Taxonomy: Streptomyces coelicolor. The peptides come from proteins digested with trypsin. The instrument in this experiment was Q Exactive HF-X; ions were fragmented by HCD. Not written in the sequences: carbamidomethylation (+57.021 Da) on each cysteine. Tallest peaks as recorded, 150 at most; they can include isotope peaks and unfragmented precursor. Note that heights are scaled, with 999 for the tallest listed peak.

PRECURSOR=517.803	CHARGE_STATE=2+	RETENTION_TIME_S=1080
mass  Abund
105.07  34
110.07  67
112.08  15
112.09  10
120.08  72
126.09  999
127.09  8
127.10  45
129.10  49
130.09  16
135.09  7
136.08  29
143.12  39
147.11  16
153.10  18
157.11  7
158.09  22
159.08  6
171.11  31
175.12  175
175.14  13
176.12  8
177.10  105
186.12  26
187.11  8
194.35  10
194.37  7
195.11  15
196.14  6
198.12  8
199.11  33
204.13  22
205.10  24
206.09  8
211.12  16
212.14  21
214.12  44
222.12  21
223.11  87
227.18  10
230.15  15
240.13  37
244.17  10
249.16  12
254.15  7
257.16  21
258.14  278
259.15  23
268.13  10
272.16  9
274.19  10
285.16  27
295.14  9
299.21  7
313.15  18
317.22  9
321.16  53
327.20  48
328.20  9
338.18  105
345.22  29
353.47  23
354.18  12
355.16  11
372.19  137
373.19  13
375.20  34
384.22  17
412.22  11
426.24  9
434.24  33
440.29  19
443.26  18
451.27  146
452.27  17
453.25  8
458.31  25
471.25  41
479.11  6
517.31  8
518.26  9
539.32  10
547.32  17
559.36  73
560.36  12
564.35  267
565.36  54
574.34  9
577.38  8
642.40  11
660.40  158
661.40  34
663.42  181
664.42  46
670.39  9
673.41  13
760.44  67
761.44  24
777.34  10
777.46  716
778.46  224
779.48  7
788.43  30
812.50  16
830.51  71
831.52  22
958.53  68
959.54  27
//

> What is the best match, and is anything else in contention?
GFK[Acetyl]TTIAVR - 0.99

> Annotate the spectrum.
112.09 [Imm-R-NH3]; 120.08 [Imm-F]; 126.09 [Imm-K(ac)-NH3]; 127.10 [Imm-K(ac)-NH3 13C]; 143.12 [Imm-K(ac)]; 157.11 [y_1-H2O]; 158.09 [y_1-NH3]; 175.12 [y_1]; 176.12 [y_1 13C]; 177.10 [a_2]; 205.10 [b_2]; 257.16 [y_2-NH3]; 274.19 [y_2]; 328.20 [y_3-NH3]; 345.22 [y_3]; 375.20 [b_3]; 458.31 [y_4]; 559.36 [y_5]; 642.40 [y_6-H2O]; 660.40 [y_6]; 661.40 [y_6 13C]; 812.50 [y_7-H2O]; 830.51 [y_7]; 831.52 [y_7 13C]

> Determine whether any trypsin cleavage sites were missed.
No, none.

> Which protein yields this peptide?
Oligopeptide-binding lipoprotein (SCO5477, O86572), residues 426 to 434.

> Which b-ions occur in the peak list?
b2 and b3.

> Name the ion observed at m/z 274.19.
The signal at m/z 274.19 corresponds to y_2, namely the last 2 residues (VR), charge 1+.